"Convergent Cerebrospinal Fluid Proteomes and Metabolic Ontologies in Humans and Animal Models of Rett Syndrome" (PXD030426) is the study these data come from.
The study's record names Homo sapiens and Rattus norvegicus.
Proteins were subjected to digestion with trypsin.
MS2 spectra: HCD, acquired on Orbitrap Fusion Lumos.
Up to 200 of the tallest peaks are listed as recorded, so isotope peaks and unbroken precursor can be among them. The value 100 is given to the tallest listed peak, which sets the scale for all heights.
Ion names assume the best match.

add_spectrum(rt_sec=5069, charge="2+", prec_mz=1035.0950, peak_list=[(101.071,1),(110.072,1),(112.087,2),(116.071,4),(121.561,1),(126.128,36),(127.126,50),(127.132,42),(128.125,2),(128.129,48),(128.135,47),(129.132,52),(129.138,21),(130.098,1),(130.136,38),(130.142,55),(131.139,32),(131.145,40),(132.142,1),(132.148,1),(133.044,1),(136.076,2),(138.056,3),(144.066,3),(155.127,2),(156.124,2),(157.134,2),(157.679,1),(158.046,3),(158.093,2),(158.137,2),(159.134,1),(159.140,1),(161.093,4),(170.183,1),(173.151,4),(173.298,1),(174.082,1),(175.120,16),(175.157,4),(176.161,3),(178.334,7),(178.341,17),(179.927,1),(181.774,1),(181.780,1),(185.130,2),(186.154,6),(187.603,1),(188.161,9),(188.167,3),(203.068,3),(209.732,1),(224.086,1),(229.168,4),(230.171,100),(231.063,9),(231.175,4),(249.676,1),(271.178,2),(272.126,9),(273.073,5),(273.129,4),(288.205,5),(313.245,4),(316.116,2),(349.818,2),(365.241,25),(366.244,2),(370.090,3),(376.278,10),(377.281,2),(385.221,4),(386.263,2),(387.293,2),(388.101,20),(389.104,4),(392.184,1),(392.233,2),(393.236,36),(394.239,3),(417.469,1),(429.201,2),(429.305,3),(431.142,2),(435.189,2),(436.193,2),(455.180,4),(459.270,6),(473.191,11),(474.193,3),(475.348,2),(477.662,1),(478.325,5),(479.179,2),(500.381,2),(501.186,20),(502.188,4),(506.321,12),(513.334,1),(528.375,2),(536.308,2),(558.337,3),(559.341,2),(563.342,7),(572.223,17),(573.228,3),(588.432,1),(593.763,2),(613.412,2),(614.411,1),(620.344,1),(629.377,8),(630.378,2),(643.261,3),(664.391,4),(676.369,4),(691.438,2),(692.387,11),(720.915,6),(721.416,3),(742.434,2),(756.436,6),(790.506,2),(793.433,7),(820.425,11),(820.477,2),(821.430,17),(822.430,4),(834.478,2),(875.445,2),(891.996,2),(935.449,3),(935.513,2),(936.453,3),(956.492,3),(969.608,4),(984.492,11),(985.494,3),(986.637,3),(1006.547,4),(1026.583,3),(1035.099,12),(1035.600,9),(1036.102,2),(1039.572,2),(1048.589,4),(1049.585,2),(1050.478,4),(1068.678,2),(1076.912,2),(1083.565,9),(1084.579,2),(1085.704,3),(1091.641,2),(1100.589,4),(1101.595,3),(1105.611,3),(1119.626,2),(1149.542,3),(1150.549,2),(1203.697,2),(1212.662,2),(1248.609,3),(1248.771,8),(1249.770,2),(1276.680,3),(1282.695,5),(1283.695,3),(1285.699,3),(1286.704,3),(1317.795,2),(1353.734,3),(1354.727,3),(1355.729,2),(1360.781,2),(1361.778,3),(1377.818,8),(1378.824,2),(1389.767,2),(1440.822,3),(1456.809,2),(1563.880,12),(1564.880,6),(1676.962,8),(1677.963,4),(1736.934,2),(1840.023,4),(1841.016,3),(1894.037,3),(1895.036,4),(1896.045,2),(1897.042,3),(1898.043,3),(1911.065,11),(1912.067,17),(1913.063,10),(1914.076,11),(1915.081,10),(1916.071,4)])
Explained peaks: 175.120 y1, 288.205 y2, 459.270 y4, 558.337 y5, 629.377 y6, 986.637 y7, 1085.704 y8, 1248.771 y9, 1377.818 y10, 1563.880 y12, 1676.962 y13, 393.236 b1, 506.321 b2, 563.342 b3, 692.387 b4, 821.430 b5, 984.492 b6, 1083.565 b7, 1440.822 b8, 720.915 b8^2, 756.436 b9^2, 834.478 b11^2, 158.093 y1-17, 271.178 y2-17, 385.221 y3-17, 969.608 y7-17, 1068.678 y8-17, 1360.781 y10-17, 365.241 a1, 478.325 a2, 664.391 a4, 793.433 a5, 956.492 a6, 1026.583 p-17^2, 1035.099 p^2, 316.116 internal-GEE, 392.184 internal-EYV, 429.201 internal-LGEE, 479.179 internal-GEEY, 528.375 internal-VK(tmt)A, 691.438 internal-YVK(tmt)A, 112.087 imm(R-17), 136.076 imm(Y), 230.171 whole tag, 126.128 tag reporter, 127.126 tag reporter, 127.132 tag reporter, 128.125 tag reporter, 128.129 tag reporter, 128.135 tag reporter, 129.132 tag reporter, 129.138 tag reporter, 130.136 tag reporter, 130.142 tag reporter, 131.139 tag reporter, 131.145 tag reporter, 132.142 tag reporter iso1, 132.148 tag reporter iso1, 231.175 whole tag iso1, 366.244 a1 iso1, 394.239 b1 iso1, 559.341 y5 iso1, 630.378 y6 iso1, 721.416 b8^2 iso1, 822.430 b5 iso1, 985.494 b6 iso1, 1035.600 p^2 iso1, 1036.102 p^2 iso2, 1249.770 y9 iso1, 1361.778 y10-17 iso1, 1378.824 y10 iso1, 1564.880 y12 iso1, 1677.963 y13 iso1
Call: (tmt)-YLGEEYVK(tmt)AVGNLR (confident, 99%)
Modifications: a TMT 6/10/11-plex tag on the N-terminus and a TMT 6/10/11-plex tag on K8 | Theoretical neutral mass: 2068.1723 Da | Error: +1.5 ppm | Share of listed intensity explained: 66% | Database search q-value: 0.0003 | From protein: Serotransferrin (TF, P02787) | Position in protein: 669-682 | Taxon: Homo sapiens | Measured neutral mass: 2068.175 Da